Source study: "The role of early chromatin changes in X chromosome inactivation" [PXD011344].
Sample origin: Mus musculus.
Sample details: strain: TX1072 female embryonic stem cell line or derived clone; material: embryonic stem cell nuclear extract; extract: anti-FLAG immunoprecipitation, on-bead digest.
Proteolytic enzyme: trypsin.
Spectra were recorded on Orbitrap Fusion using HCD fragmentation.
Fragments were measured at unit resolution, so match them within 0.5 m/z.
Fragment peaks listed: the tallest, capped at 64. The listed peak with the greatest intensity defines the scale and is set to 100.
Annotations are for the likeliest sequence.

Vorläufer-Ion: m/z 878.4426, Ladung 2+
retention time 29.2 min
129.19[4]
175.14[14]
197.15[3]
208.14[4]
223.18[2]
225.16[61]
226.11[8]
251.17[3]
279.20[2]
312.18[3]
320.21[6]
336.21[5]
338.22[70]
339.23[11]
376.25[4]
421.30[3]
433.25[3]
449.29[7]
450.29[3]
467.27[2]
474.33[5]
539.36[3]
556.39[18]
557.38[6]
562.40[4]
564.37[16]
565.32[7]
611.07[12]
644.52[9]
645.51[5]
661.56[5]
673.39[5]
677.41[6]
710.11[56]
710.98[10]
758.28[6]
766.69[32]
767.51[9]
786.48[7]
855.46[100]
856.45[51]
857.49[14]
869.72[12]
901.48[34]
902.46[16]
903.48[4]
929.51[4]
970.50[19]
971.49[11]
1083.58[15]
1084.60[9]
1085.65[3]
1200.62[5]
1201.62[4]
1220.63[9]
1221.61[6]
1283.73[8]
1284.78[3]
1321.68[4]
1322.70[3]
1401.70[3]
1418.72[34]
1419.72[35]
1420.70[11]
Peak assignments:
| m/z | ion |
|---|---|
| 175.14 | y1 +R |
| 312.18 | y2 +H |
| 556.39 | y4 +PF |
| 758.28 | y6 +AM |
| 855.46 | y7 +P |
| 970.50 | y8 +D |
| 1083.58 | y9 +L |
| 1220.63 | y10 +H |
| 611.07 | y10²⁺ |
| 1321.68 | y11 +T |
| 661.56 | y11²⁺ |
| 1418.72 | y12 +P |
| 710.11 | y12²⁺ |
| 766.69 | y13²⁺ +L |
| 225.16 | b2 +SH |
| 338.22 | b3 +L |
| 673.39 | b6 +PTH |
| 786.48 | b7 +L |
| 901.48 | b8 +D |
| 1200.62 | b11 +PAM |
| 539.36 | y4-NH3 |
| 1401.70 | y12-NH3 |
| 208.14 | b2-NH3 |
| 320.21 | b3-H2O |
| 197.15 | a2 |
| 869.72 | p-H2O²⁺ |
| 557.38 | y4+i |
| 856.45 | y7+i |
| 902.46 | b8+i |
| 971.49 | y8+i |
| 1084.60 | y9+i |
| 1201.62 | b11+i |
| 1221.61 | y10+i |
| 1322.70 | y11+i |
| 1419.72 | y12+i |
Top hit: SHLPTHLDPAMPFHR (confidence 99%)
Mods: none | Theoretical neutral mass: 1754.8675 Da | Bonds covered: 11 of 14 | Protein match: Nuclear receptor corepressor 1 (Ncor1, Q60974) | Position in protein: 1569-1583 | Observed mass: 1754.871 Da